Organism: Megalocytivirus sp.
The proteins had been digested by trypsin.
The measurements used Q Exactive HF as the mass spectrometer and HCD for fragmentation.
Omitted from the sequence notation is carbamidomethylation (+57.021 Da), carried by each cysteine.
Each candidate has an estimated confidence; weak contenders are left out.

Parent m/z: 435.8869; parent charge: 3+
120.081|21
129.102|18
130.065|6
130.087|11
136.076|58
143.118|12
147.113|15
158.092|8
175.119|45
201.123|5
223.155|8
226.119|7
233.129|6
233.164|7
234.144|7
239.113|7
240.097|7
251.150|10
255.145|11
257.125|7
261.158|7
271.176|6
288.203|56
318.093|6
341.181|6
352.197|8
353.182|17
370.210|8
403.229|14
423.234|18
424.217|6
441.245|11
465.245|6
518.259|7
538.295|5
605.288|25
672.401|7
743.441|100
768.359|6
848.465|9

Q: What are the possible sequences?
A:
1) QQLAPYSDDLR (prob. 99%)

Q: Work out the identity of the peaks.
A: {"y1": 175.119, "y2": 288.203, "y3": 403.229, "y4": 518.259, "y5": 605.288, "y6": 768.359, "b2": 257.125, "b3": 370.210, "b4": 441.245, "b5": 538.295, "y1-NH3": 158.092, "y2-NH3": 271.176, "b2-H2O": 239.113, "b2-NH3": 240.097, "b3-H2O": 352.197, "b3-NH3": 353.182, "b4-H2O": 423.234, "b4-NH3": 424.217, "int. SDD": 318.093, "immonium Y": 136.076}